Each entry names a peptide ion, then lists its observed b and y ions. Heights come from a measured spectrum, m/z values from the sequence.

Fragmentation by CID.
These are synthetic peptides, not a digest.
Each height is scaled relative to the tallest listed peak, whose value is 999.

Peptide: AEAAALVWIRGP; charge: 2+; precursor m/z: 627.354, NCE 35
201.09;43 <b2>
272.12;87 <b3>
329.19;521 <y3>
343.16;65 <b4>
414.20;130 <b5>
442.28;543 <y4>
456.28;217 <y8++>
491.80;217 <y9++>
527.28;586 <b6>
541.31;869 <b10++>
569.82;369 <b11++>
591.84;65 <y11++>
727.42;695 <y6>
812.43;456 <b8>
840.51;326 <y7>
911.55;152 <y8>
925.51;521 <b9>
982.58;43 <y9>
1053.62;43 <y10>
1081.62;999 <b10>
1138.64;456 <b11>

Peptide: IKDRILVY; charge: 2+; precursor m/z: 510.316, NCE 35
182.08;130 <y1>
242.19;30 <b2>
281.15;80 <y2>
332.21;10 <y5++>
357.21;20 <b3>
370.24;40 <b6++>
394.23;110 <y3>
419.78;999 <b7++>
453.77;180 <y7++>
626.40;30 <b5>
663.42;40 <y5>
739.48;170 <b6>
778.45;150 <y6>
838.55;200 <b7>
906.54;40 <y7>

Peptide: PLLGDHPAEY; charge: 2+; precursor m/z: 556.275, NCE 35
182.08;50 <y1>
211.14;310 <b2>
308.64;10 <y5++>
311.12;50 <y2>
324.23;100 <b3>
365.70;20 <b7++>
381.25;20 <b4>
382.16;20 <y3>
401.22;120 <b8++>
465.74;979 <b9++>
479.21;470 <y4>
496.28;110 <b5>
507.75;20 <y9++>
616.27;90 <y5>
633.34;569 <b6>
730.39;30 <b7>
731.30;60 <y6>
788.32;440 <y7>
801.43;290 <b8>
901.41;999 <y8>
930.47;180 <b9>
1014.49;110 <y9>

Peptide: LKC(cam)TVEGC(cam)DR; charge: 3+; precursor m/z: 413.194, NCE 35
175.12;132 <y1>
201.61;33 <b3++>
225.59;66 <y3++>
242.19;99 <b2>
252.14;11 <b4++>
254.10;165 <y4++>
290.15;263 <y2>
301.67;417 <b5++>
318.62;165 <y5++>
366.19;373 <b6++>
368.16;77 <y6++>
394.70;768 <b7++>
402.22;66 <b3>
450.18;154 <y3>
474.72;77 <b8++>
498.70;307 <y8++>
503.26;143 <b4>
507.20;999 <y4>
532.23;132 <b9++>
562.74;252 <y9++>
602.33;285 <b5>
636.24;911 <y5>
731.38;77 <b6>

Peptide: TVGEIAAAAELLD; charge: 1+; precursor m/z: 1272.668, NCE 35
571.31;15 <b6>
642.35;61 <b7>
702.37;76 <y7>
713.38;151 <b8>
784.42;106 <b9>
886.49;15 <y9>
913.46;424 <b10>
1026.55;999 <b11>
1072.55;30 <y11>
1139.63;923 <b12>
1171.62;15 <y12>

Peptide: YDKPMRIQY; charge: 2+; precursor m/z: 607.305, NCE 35
279.10;50 <b2>
310.14;20 <y2>
404.21;70 <y6++>
407.19;50 <b3>
423.22;10 <y3>
468.26;999 <y7++>
504.25;20 <b4>
516.77;360 <b8++>
525.77;210 <y8++>
579.32;60 <y4>
635.29;20 <b5>
710.37;90 <y5>
791.39;90 <b6>
807.42;579 <y6>
904.47;100 <b7>
935.51;70 <y7>
1032.53;30 <b8>
1050.54;20 <y8>

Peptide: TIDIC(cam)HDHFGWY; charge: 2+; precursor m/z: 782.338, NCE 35
330.17;120 <b3>
368.16;60 <y2>
425.18;30 <y3>
443.25;30 <b4>
496.72;30 <b8++>
561.22;60 <y8++>
570.25;70 <b9++>
572.25;70 <y4>
598.76;310 <b10++>
603.28;20 <b5>
617.76;110 <y9++>
675.27;460 <y10++>
691.80;999 <b11++>
709.31;80 <y5>
731.81;40 <y11++>
740.34;50 <b6>
824.34;60 <y6>
855.37;90 <b7>
961.40;130 <y7>
992.43;250 <b8>
1121.43;200 <y8>
1139.49;190 <b9>
1196.52;160 <b10>
1234.51;60 <y9>
1349.54;150 <y10>